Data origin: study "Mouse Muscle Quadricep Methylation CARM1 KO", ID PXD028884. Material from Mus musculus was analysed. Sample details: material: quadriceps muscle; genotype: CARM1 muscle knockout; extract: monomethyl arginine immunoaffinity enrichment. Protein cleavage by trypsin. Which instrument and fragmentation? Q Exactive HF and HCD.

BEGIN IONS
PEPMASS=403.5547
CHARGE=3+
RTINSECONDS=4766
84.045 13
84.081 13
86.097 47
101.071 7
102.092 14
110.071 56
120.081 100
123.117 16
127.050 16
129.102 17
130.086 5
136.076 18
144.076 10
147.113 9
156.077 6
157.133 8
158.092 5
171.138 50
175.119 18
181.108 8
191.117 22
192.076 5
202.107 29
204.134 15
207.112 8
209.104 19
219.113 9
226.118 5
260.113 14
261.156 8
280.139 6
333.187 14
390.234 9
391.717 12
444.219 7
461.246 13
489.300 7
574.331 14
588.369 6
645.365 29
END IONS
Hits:
1. [+57.0215]-NALAHALQSAR, probability 0.65
Marked peaks: 110.071 is H immonium, 86.097 is L/I immonium, 645.365 is y6, 175.119 is y1, 574.331 is y5, 333.187 is y3, 84.045 is Q-NH3 immonium, 461.246 is y4, 391.717 is y7 2+, 144.076 is a1, 444.219 is y4-NH3, 101.071 is Q immonium, 280.139 is internal AHA, 158.092 is y1-NH3